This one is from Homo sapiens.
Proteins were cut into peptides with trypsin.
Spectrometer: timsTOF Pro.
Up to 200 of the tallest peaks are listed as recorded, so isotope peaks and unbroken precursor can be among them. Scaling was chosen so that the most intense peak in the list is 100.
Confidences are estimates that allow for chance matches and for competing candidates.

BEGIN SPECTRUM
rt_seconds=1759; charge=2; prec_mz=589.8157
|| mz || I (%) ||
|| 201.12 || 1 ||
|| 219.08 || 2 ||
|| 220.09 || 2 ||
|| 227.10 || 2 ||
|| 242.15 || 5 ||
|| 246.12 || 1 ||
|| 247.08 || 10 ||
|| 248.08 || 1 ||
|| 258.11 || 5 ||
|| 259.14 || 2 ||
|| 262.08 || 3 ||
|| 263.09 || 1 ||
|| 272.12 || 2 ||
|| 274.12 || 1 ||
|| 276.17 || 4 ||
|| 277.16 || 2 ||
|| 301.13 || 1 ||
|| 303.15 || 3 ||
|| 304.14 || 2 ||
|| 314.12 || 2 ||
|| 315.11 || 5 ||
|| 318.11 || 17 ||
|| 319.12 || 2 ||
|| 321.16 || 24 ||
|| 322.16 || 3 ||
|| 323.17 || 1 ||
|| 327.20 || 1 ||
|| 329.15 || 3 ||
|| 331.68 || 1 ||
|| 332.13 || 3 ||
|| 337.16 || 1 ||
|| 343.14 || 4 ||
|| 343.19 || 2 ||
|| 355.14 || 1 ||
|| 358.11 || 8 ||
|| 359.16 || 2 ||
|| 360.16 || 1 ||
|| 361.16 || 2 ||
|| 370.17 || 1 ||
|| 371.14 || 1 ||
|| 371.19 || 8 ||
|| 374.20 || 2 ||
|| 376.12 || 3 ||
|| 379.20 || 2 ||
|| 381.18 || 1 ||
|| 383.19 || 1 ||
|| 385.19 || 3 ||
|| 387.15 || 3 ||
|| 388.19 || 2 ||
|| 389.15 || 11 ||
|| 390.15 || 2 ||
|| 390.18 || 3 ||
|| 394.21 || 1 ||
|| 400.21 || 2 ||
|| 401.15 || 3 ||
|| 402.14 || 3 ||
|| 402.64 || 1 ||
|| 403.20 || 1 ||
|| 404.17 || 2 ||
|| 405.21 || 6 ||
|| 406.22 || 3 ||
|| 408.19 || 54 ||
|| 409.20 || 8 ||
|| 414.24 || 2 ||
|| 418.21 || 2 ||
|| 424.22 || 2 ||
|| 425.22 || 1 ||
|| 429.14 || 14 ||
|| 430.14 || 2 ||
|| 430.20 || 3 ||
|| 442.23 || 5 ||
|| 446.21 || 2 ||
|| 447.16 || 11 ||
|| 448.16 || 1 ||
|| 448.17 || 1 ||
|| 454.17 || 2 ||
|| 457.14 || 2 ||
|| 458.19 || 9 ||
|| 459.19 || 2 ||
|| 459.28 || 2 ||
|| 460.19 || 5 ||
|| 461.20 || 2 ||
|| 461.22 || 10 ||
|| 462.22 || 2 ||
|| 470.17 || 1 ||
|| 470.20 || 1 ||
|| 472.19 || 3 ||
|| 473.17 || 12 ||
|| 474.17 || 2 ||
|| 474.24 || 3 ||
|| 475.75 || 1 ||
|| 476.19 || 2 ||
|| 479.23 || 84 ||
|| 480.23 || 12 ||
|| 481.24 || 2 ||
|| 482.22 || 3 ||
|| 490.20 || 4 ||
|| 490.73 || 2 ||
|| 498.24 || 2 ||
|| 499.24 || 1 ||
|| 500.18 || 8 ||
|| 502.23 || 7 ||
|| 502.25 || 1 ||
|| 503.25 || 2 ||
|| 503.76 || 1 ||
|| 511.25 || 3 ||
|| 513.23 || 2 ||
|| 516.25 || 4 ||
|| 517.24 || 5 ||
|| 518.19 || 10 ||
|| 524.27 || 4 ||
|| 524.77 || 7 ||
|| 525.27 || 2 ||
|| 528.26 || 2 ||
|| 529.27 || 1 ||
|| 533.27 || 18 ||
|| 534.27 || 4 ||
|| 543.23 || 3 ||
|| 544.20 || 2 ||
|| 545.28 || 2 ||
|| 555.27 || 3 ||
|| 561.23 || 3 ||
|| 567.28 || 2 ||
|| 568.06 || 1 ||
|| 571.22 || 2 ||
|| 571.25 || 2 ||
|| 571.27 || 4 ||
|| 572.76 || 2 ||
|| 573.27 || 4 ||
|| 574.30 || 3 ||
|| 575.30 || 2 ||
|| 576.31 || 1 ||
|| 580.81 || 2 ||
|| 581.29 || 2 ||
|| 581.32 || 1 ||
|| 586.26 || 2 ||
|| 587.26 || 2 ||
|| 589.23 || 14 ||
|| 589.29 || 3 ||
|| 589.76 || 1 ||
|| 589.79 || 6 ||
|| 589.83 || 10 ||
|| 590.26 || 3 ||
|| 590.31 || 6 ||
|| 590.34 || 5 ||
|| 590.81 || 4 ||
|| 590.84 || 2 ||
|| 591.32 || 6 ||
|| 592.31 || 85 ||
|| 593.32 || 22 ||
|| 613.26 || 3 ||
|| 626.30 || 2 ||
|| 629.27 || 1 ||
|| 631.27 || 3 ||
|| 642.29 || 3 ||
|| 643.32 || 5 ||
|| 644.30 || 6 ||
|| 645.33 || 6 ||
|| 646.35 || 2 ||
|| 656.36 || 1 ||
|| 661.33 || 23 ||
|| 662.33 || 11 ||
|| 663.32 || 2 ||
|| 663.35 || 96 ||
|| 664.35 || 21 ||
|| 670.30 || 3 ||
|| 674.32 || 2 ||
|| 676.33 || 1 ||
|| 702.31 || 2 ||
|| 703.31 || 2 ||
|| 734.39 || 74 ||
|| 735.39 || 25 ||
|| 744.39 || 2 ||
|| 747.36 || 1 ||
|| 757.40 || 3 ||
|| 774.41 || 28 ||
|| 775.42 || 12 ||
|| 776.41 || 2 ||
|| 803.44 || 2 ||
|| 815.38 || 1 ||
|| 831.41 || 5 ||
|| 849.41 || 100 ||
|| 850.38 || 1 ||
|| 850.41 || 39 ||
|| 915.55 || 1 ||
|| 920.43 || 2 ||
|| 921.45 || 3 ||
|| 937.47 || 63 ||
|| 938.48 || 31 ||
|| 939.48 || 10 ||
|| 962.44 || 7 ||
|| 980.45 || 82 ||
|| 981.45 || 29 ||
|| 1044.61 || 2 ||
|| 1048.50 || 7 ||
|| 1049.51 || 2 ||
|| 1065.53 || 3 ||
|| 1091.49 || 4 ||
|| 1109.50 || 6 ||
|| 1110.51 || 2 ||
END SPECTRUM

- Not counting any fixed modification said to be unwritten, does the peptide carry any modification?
  No modification to report.

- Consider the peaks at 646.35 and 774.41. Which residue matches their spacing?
  Gap: 128.06 | Match: glutamine (Q) | Residue mass: 128.06

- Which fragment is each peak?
  y7+ 937.47, y7+ M+1 938.48, b6+ 774.41, y5+ 661.33, y4+ 533.27, b6+ M+1 775.42, y5+ M+1 662.33, y7+ M+2 939.48, y8-NH3+ 1048.50, b3+ 405.21, y5-NH3+ 644.30, b2+ 242.15, y5-H2O+ 643.32, y4-NH3+ 516.25, y8-H2O++ 524.27, y4+ M+1 534.27, y2+ 276.17, y8+ 1065.53, b3+ M+1 406.22, b6-NH3+ 757.40, y7-NH3+ 920.43, y8-NH3+ M+1 1049.51, y6-NH3++ 379.20, b3-NH3+ 388.19, p-H2O++ 580.81, b5+ 646.35, p-NH3++ 581.29, y2-NH3+ 259.14

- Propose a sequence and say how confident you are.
  LQYLQQETR (0.99)

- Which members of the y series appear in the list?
  y2, y4, y5, y7 and y8.

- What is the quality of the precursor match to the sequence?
  m/z calculated: 589.8118. Resulting error: +6.5 ppm.